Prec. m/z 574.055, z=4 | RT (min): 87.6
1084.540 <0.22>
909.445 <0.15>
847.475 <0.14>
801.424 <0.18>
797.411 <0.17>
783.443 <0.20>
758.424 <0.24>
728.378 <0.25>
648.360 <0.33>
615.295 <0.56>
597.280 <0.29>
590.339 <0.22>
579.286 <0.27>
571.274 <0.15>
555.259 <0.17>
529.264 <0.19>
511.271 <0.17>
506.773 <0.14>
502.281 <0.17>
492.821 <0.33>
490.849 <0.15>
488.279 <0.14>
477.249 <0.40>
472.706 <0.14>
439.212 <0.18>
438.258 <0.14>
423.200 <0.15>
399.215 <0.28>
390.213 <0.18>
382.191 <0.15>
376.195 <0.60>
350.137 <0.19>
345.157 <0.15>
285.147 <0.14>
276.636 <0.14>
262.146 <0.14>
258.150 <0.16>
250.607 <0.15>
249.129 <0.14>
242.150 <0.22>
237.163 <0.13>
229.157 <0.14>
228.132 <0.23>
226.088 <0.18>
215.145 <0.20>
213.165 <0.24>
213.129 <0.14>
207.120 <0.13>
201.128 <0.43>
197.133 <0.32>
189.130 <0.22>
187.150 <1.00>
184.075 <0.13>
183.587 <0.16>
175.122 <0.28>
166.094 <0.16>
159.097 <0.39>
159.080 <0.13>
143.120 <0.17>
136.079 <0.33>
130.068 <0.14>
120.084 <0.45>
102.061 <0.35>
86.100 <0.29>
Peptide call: NREQSLNEIQFSLSGLTSNR (prob. 0.90)
Modified residues: none
Formula: C95H157N31O35
Theoretical neutral mass: 2292.1458 Da
Matched intensity: 29%
Backbone bonds with an ion: 9 of 19
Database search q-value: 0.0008
Residues whose order the peaks leave open: N1-R2, E3-S5, N7-I9, Q10-S12, L13-G15, S18-N19
Fragment ions: 175.122 [y1], 376.195 [y3], 477.249 [y4], 590.339 [y5], 847.475 [y8], 136.079 [b2^2+], 615.295 [b5], 728.378 [b6], 1084.540 [b9], 382.191 [b3-H2O], 597.280 [b5-H2O], 258.150 [int(LSG)], 86.100 [imm. L/I], 120.084 [imm. F]

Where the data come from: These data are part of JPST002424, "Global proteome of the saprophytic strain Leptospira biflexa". Experimental condition: organism: Leptospira biflexa; strain: serovar Patoc strain Patoc 1 (Paris); fraction: gel section 9. Proteolytic enzyme: trypsin. Measured on Q Exactive.